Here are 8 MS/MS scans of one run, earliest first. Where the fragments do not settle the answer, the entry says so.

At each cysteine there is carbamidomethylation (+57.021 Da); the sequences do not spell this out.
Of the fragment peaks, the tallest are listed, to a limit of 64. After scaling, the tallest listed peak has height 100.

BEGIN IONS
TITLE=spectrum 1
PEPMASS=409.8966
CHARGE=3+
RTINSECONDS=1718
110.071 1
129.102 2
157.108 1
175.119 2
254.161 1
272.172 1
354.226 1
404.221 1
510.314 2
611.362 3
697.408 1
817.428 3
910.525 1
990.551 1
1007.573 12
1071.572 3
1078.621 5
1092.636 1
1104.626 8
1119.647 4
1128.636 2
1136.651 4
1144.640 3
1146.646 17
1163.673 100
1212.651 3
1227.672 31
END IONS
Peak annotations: y1-H2O 157.108, y1 175.119, b2 254.161, y2 272.172, a3 354.226, parent-NH3+++ 404.221, y4-NH3 510.314, y5-NH3 611.362, y8-CH4SO 910.525, y9-CH4SO 1007.573, y9 1071.572, parent 1227.672
Rank 1: RPQM[+15.9949]ATVRPR
Assignment confidence: 0.90

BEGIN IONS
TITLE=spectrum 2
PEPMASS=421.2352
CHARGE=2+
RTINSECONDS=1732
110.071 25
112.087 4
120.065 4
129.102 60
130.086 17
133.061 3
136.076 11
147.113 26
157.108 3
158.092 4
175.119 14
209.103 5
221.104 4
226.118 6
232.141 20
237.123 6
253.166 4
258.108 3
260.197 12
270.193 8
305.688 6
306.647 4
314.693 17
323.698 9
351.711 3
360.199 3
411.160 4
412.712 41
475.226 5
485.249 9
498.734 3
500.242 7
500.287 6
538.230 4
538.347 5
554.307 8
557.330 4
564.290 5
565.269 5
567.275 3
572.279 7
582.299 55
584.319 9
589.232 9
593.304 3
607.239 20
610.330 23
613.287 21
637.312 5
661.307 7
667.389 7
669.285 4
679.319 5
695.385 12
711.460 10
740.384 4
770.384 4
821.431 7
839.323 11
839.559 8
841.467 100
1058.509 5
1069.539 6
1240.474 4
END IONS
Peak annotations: immonium R-NH3 112.087, y1-H2O 157.108, y1-NH3 158.092, y1 175.119, y2 232.141, b2-NH3 253.166, b2 270.193, y4 475.226, y5 572.279, b5-NH3 593.304, b5 610.330, parent 841.467
Rank 1: RLPQDGR
Assignment confidence: 0.45
Other possibilities: RIPQDGR (0.45)
I/L variants: identical fragment masses.

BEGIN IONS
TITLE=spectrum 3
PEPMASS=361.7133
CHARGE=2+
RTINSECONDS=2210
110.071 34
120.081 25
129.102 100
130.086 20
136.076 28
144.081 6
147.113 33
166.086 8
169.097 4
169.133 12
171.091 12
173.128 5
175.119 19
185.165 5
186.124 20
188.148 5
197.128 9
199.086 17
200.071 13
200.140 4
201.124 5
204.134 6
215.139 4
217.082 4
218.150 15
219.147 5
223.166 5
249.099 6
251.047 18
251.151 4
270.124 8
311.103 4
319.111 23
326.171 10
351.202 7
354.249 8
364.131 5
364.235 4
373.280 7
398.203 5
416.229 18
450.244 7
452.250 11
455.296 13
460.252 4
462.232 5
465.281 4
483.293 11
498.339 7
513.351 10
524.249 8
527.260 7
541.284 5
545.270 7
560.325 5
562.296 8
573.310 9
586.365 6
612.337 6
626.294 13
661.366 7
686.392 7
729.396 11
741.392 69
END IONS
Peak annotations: y1-H2O 129.102, y1-NH3 130.086, immonium Y 136.076, y1 147.113, b2-NH3 169.097, b2 186.124, y2 204.134
Rank 1: KGIGYGK
Assignment confidence: 0.75

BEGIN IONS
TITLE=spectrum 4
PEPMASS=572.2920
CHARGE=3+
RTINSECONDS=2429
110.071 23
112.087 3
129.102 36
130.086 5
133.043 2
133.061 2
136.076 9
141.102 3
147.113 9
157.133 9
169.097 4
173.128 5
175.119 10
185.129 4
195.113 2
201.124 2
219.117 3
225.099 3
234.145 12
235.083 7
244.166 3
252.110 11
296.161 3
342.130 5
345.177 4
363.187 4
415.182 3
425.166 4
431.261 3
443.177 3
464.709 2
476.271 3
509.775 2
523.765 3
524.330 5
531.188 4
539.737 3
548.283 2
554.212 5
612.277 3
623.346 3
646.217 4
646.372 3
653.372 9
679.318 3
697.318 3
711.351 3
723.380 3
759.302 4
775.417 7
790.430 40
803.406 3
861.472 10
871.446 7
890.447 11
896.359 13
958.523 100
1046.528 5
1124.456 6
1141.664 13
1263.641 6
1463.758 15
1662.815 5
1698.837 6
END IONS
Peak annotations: immonium H 110.071, y1-H2O 129.102, y1-NH3 130.086, y1 147.113, y2 234.145, b2-NH3 235.083, b2 252.110, y3-H2O 345.177, y3 363.187, int DEGL 415.182, y4 476.271, y9++ 509.775, y6 646.372, b7-H2O 679.318, b7 697.318, y14-H2O++ 723.380, y7 775.417, y8 890.447, y12 1263.641, y14 1463.758
Rank 1: NHSISSAKDEGLIESK
Assignment confidence: 0.99

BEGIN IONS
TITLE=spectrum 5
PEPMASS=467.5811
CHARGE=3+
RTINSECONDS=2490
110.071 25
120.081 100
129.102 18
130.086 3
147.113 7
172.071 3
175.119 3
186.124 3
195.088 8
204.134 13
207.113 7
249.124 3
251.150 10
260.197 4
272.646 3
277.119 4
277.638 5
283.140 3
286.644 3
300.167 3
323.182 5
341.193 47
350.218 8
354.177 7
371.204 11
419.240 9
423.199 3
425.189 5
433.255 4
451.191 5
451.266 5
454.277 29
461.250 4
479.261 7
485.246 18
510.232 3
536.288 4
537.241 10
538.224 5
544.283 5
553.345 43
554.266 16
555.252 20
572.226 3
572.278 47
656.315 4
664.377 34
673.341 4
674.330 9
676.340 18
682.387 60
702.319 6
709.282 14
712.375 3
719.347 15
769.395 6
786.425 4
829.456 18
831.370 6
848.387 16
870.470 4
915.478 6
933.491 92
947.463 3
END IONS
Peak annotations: immonium H 110.071, immonium F 120.081, y1-H2O 129.102, y1-NH3 130.086, y1 147.113, int GN 172.071, b2 186.124, int HG 195.088, y2 204.134, int FE-CO 249.124, int LH 251.150, int FE 277.119, b6-H2O++ 277.638, b3-NH3 283.140, b6++ 286.644, b3 300.167, y3-H2O 323.182, y3 341.193, int VLH 350.218, b4-NH3 354.177, b4 371.204, y4 454.277, int EVLH 479.261, b5 485.246, a6 544.283, y5 553.345, b6-H2O 554.266, b6-NH3 555.252, b6 572.278, y6-H2O 664.377, y6 682.387, b7-NH3 702.319, b7 719.347, y7 829.456, b8-NH3 831.370, b8 848.387, b9 947.463
Rank 1: KGNANSFEVLHGK
Assignment confidence: 0.99

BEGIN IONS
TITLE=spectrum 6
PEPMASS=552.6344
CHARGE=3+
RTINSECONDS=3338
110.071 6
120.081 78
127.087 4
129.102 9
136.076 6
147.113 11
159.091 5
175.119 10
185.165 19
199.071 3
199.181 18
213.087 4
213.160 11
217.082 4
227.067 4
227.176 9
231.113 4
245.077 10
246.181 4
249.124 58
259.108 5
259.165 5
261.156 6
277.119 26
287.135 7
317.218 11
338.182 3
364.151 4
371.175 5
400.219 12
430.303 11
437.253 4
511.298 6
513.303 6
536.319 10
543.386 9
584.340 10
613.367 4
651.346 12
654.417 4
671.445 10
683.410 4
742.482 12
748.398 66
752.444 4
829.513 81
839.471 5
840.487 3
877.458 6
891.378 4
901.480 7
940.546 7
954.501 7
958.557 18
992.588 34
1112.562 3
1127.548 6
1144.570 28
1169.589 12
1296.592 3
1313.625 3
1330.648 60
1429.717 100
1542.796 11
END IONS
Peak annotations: immonium W 159.091, y1 175.119, a2 199.181, b2 227.176, y7 901.480, y10-NH3 1127.548, y10 1144.570, b10 1169.589, y11-NH3 1313.625, y11 1330.648, y12 1429.717, y13 1542.796
Rank 1: LIVWGADREEAIQR
Assignment confidence: 0.98

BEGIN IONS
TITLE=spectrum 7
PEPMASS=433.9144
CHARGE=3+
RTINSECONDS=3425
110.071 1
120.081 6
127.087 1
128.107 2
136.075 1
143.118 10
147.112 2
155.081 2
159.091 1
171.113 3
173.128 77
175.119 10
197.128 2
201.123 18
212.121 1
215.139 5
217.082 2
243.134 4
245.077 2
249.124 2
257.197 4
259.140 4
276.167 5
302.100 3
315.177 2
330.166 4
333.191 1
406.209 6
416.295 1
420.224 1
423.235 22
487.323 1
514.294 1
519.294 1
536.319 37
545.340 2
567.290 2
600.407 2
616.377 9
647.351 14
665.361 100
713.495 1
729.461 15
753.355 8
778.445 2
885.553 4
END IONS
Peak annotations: a2 143.118, b2 171.113, y1 175.119, y3 416.295, y4 545.340, y5 616.377, y6 729.461, y8 885.553
Rank 1: GLDEGVLAEIKR
Assignment confidence: 0.90

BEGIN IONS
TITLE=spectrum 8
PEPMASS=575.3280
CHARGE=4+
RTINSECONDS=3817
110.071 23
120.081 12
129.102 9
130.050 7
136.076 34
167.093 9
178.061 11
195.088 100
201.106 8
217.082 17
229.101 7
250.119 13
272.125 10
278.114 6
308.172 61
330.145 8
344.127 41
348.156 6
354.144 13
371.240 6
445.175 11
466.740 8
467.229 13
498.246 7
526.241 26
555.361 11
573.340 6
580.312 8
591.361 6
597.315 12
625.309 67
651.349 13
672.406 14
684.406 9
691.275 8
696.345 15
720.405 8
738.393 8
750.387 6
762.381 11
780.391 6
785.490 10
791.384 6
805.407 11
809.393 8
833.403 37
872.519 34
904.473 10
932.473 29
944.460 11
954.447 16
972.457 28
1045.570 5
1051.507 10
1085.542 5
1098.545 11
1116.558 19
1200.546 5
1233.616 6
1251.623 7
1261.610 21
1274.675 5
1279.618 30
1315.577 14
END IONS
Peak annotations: immonium H 110.071, y3 371.240, y5 555.361, y6 684.406, b12 1274.675
Rank 1: AIIAEHKDELPGINIEALPVR
Assignment confidence: 0.60

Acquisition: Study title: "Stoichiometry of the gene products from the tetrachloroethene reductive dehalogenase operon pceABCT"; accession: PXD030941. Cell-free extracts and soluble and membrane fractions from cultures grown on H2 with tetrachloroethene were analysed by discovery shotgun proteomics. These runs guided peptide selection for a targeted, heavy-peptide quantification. Digestion: trypsin. Acquired on Orbitrap Exploris 480.